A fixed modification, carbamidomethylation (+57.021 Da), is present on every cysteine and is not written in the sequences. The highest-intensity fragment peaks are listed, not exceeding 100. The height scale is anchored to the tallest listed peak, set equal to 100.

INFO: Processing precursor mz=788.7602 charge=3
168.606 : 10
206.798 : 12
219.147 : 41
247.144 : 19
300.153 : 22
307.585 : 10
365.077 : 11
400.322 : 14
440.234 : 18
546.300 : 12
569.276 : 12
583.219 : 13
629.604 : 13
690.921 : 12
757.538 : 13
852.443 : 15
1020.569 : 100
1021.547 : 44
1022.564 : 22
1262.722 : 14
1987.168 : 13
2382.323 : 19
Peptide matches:
#1 FVLDAVSQSGVQIPAGIIEHQR 60%
Marked peaks:
  440.234 y3
  569.276 y4
  1020.569 y9
  247.144 b2
  546.300 b5
  1022.564 b20-H2O 2+
  219.147 a2
  300.153 internal LDA

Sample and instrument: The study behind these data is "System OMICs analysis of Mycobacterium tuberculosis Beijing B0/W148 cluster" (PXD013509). The sample analysed here came from Mycobacterium tuberculosis. The sample: material: cells; medium: Middlebrook 7H9 with OADC; extract: whole-cell lysate, in-gel trypsin digest. The proteins had been digested by trypsin. Instrument used: Q Exactive.